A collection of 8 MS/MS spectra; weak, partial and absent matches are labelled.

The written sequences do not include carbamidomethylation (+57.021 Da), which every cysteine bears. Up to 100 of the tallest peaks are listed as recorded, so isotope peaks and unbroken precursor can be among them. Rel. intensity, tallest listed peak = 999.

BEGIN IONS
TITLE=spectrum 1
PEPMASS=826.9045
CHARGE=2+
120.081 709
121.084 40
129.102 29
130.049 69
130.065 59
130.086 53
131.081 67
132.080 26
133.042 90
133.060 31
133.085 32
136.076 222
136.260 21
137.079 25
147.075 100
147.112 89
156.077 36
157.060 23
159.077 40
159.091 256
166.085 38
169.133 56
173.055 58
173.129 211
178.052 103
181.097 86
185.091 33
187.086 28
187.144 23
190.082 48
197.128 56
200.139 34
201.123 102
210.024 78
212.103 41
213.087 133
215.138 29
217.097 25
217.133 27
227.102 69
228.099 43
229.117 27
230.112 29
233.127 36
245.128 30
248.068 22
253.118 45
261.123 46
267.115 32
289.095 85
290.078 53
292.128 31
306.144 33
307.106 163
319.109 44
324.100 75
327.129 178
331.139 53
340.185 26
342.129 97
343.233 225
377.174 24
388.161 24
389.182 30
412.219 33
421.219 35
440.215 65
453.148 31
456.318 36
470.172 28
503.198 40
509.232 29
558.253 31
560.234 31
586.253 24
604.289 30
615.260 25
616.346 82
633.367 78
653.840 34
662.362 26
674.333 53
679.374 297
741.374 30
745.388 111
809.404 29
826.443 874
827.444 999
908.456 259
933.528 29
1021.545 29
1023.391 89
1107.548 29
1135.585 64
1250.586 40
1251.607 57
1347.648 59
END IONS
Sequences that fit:
- SAFPDNLYECLPVK (0.99)
Chemical formula: C75H113N17O23S
Precursor mass error: +1.7 ppm
Intensity explained: 31%
Source protein: A-kinase anchor protein 3 (Akap3, O88987)
Protein's organism: Mus musculus
Precursor neutral mass: 1651.794 Da
Labelled peaks: 147.112 is y1 | 343.233 is y3 | 456.318 is y4 | 616.346 is y5 | 745.388 is y6 | 908.456 is y7 | 1021.545 is y8 | 1135.585 is y9 | 1250.586 is y10 | 1347.648 is y11 | 674.333 is y11++ | 159.077 is b2 | 306.144 is b3 | 129.102 is y1-H2O | 130.086 is y1-NH3 | 131.081 is a2 | 327.129 is internal-PDN | 440.215 is internal-PDNL | 120.081 is immonium F | 133.042 is immonium C(cam) | 136.076 is immonium Y | 121.084 is immonium F iso1 | 137.079 is immonium Y iso1

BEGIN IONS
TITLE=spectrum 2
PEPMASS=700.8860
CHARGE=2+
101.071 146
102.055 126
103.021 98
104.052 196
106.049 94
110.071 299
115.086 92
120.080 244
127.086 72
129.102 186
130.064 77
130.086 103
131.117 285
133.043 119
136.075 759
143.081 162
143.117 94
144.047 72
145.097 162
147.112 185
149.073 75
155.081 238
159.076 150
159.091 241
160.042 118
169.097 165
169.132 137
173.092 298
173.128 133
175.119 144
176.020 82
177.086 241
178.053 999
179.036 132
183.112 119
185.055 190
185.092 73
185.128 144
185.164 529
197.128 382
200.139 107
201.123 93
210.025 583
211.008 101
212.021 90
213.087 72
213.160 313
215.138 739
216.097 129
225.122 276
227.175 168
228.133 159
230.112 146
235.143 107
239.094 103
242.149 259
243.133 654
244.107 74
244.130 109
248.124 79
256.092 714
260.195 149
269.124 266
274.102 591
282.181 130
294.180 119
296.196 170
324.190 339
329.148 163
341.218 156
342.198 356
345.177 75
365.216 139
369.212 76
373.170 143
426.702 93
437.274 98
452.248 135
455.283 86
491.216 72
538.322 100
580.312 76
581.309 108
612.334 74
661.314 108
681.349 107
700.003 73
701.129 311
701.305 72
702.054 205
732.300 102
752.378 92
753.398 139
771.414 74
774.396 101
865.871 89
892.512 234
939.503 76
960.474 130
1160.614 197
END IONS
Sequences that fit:
- EIVLTQSPAITAAS (0.99)
Chemical formula: C61H105N15O22
Precursor mass error: +1.1 ppm
Intensity explained: 21%
Precursor neutral mass: 1399.757 Da
Labelled peaks: 106.049 is y1 | 177.086 is y2 | 248.124 is y3 | 243.133 is b2 | 342.198 is b3 | 455.283 is b4 | 771.414 is b7 | 939.503 is b9 | 159.076 is y2-H2O | 230.112 is y3-H2O | 612.334 is y7-H2O | 225.122 is b2-H2O | 324.190 is b3-H2O | 437.274 is b4-H2O | 538.322 is b5-H2O | 753.398 is b7-H2O | 102.055 is a1 | 215.138 is a2 | 101.071 is immonium Q

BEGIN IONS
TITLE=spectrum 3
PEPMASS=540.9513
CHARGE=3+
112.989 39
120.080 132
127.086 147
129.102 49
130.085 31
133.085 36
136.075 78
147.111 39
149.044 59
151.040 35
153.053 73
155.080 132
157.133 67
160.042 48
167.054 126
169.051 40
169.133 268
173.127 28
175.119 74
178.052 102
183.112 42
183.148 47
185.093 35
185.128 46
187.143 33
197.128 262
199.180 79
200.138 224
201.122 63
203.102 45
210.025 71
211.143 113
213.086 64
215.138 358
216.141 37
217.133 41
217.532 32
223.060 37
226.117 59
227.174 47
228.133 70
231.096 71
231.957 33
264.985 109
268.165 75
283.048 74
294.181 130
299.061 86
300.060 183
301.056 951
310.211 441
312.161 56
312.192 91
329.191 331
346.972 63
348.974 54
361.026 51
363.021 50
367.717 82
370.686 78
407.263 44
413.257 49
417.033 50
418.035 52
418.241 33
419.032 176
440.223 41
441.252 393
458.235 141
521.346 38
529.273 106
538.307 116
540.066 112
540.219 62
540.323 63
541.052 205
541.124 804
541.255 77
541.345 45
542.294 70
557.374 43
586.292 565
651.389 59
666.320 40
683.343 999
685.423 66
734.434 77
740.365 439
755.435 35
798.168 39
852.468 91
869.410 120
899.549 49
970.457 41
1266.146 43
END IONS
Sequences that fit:
- PVLMPLTEGPGAEGPR (0.99)
Chemical formula: C71H117N19O22S
Precursor mass error: -1.3 ppm
Intensity explained: 51%
Source protein: Transcription intermediary factor 1-beta (Trim28, Q62318)
Protein's organism: Mus musculus
Precursor neutral mass: 1619.832 Da
Labelled peaks: 175.119 is y1 | 329.191 is y3 | 458.235 is y4 | 529.273 is y5 | 586.292 is y6 | 683.343 is y7 | 740.365 is y8 | 370.686 is y8++ | 869.410 is y9 | 970.457 is y10 | 197.128 is b2 | 310.211 is b3 | 441.252 is b4 | 538.307 is b5 | 651.389 is b6 | 312.161 is y3-NH3 | 440.223 is y4-H2O | 666.320 is y7-NH3 | 734.434 is b7-H2O | 169.133 is a2 | 413.257 is a4 | 127.086 is internal-GP-CO | 155.080 is internal-GP | 183.148 is internal-PL-CO | 187.143 is internal-LT-CO | 203.102 is internal-TE-CO | 211.143 is internal-PL | 213.086 is internal-TE-H2O | 215.138 is internal-LT | 226.117 is internal-PGA | 231.096 is internal-TE | 294.181 is internal-PLT-H2O | 312.192 is internal-PLT | 216.141 is internal-LT iso1

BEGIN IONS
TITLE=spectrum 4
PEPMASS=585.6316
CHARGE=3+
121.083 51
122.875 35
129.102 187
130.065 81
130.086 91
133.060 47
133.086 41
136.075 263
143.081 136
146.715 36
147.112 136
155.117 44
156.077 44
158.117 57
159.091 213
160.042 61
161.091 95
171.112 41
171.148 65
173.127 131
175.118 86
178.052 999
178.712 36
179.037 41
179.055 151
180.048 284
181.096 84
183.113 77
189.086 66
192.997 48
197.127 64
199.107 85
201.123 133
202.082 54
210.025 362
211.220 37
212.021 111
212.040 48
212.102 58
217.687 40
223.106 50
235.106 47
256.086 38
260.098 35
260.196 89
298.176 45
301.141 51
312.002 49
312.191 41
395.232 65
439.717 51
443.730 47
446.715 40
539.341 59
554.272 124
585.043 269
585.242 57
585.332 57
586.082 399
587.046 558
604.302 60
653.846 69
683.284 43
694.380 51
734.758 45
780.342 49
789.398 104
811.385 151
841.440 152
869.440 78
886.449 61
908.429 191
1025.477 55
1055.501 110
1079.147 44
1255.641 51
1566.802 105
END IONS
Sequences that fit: unidentified
Precursor neutral mass: 1753.873 Da

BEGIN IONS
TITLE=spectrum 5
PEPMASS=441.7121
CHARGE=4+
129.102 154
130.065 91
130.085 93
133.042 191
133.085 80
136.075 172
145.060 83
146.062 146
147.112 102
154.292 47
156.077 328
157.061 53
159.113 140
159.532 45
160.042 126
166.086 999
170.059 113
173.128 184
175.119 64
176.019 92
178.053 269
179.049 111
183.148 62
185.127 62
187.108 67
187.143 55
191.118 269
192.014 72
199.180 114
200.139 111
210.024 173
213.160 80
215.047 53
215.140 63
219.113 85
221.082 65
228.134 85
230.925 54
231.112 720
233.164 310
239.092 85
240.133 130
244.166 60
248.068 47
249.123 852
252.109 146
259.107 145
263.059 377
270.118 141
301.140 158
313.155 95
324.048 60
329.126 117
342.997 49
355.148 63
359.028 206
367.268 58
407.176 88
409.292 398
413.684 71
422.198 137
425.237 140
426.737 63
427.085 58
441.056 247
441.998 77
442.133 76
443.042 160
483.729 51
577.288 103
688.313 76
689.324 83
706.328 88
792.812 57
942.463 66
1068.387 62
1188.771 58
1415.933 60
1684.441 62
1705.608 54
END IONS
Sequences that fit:
- GSLFACSVVHEGLHNH (0.90)
Chemical formula: C76H114N24O23S
Precursor mass error: -0.9 ppm
Intensity explained: 15%
Precursor neutral mass: 1762.819 Da
Labelled peaks: 156.077 is y1 | 270.118 is y2 | 407.176 is y3 | 577.288 is y5 | 706.328 is y6 | 422.198 is y7++ | 942.463 is y8 | 145.060 is b2 | 252.109 is y2-H2O | 688.313 is y6-H2O | 413.684 is y7-NH3++ | 240.133 is b3-H2O | 133.042 is immonium C(cam)

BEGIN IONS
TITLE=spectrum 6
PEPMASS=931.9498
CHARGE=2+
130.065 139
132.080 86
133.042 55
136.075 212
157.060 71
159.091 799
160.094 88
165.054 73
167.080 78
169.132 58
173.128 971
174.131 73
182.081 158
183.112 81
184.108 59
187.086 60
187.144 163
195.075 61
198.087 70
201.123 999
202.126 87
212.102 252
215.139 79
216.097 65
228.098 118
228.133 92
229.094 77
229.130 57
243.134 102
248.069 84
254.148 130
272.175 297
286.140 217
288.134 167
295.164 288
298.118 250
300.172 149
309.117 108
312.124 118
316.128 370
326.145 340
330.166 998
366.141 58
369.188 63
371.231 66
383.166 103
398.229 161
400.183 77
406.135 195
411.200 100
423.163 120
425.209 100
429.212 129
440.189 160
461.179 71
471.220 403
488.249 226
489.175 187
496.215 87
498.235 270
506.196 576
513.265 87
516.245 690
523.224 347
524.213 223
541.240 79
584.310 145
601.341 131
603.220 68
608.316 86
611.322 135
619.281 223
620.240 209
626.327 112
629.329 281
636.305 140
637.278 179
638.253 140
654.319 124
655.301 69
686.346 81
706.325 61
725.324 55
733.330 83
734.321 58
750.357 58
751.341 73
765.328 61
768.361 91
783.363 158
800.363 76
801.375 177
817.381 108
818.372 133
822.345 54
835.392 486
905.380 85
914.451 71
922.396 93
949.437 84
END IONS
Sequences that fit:
- SLEWIGDINPNNGGTIY (0.99)
Chemical formula: C83H123N21O28
Precursor mass error: +0.2 ppm
Intensity explained: 62%
Source protein: Immunoglobulin heavy variable V1-18 (Ighv1-18, A0A0A6YXN4)
Protein's organism: Mus musculus
Precursor neutral mass: 1861.885 Da
Labelled peaks: 182.081 is y1 | 295.164 is y2 | 835.392 is y8 | 949.437 is y9 | 201.123 is b2 | 330.166 is b3 | 516.245 is b4 | 629.329 is b5 | 686.346 is b6 | 801.375 is b7 | 914.451 is b8 | 817.381 is y8-H2O | 818.372 is y8-NH3 | 183.112 is b2-H2O | 498.235 is b4-H2O | 611.322 is b5-H2O | 783.363 is b7-H2O | 173.128 is a2 | 488.249 is a4 | 184.108 is internal-NP-CO | 187.144 is internal-TI-CO | 198.087 is internal-GGT-H2O | 212.102 is internal-NP | 215.139 is internal-TI | 216.097 is internal-GGT | 228.133 is internal-IN | 229.094 is internal-NN | 243.134 is internal-LE | 272.175 is internal-WI-CO | 286.140 is internal-IGD | 288.134 is internal-EW-CO | 298.118 is internal-EW-H2O | 300.172 is internal-WI | 316.128 is internal-EW | 326.145 is internal-NPN | 383.166 is internal-PNNG | 400.183 is internal-GDIN | 411.200 is internal-LEW-H2O | 429.212 is internal-LEW | 440.189 is internal-NPNN | 136.075 is immonium Y | 159.091 is immonium W | 160.094 is immonium W iso1 | 174.131 is a2 iso1 | 202.126 is b2 iso1

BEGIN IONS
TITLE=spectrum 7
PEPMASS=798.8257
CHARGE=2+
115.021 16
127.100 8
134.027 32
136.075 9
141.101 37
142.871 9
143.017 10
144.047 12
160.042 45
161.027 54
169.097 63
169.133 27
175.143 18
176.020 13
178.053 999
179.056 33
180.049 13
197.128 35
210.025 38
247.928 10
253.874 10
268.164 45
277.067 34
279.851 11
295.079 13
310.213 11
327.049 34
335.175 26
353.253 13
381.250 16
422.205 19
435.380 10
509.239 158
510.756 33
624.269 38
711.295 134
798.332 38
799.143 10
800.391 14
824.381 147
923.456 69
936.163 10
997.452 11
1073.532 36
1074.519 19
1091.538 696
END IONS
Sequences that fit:
- GDQRDEEEESQM(ox)K (0.55)
Precursor neutral mass: 1595.637 Da
Labelled peaks: 422.205 is y3 | 509.239 is y4

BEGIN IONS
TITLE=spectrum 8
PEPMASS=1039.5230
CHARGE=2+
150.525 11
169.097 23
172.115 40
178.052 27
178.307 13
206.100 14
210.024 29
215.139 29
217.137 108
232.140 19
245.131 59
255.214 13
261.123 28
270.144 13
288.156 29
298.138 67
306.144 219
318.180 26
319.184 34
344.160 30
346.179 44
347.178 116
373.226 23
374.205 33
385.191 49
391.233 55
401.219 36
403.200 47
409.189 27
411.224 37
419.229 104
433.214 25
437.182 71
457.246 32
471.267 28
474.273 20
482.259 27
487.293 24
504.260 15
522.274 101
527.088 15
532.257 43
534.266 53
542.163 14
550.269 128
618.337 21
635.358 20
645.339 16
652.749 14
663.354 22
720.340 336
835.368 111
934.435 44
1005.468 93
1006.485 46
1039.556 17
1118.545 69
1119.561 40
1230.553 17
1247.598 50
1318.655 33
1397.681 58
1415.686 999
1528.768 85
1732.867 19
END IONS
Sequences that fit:
- MITGFLPAEIAVDWTSNGR (0.99)
Chemical formula: C93H144N24O28S
Precursor mass error: +0.6 ppm
Intensity explained: 76%
Precursor neutral mass: 2077.031 Da
Labelled peaks: 232.140 is y2 | 433.214 is y4 | 534.266 is y5 | 720.340 is y6 | 835.368 is y7 | 934.435 is y8 | 1005.468 is y9 | 1118.545 is y10 | 1247.598 is y11 | 1415.686 is y13 | 1528.768 is y14 | 245.131 is b2 | 346.179 is b3 | 403.200 is b4 | 550.269 is b5 | 663.354 is b6 | 1732.867 is b16 | 1397.681 is y13-H2O | 385.191 is b4-H2O | 532.257 is b5-H2O | 645.339 is b6-H2O | 217.137 is a2 | 318.180 is a3 | 522.274 is a5 | 635.358 is a6 | 169.097 is internal-PA | 215.139 is internal-IT | 298.138 is internal-PAE | 306.144 is internal-TGF | 411.224 is internal-LPAE | 419.229 is internal-ITGF | 482.259 is internal-PAEIA

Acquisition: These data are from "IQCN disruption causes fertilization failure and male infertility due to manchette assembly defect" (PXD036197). Taxonomy: Mus musculus. The study examines how loss of the IQ-motif protein IQCN causes sperm head defects and fertilization failure. Calmodulin was immunoprecipitated from testes of wild-type and Iqcn knockout mice (two per group) and co-precipitated proteins were quantified label-free by LC-MS to find calmodulin-binding proteins altered by IQCN loss. Proteolysis was carried out with trypsin. Note that the instrument was Q Exactive HF. Peaks come from MaxQuant's processed lists, in which most multiply charged fragments are given as 1+.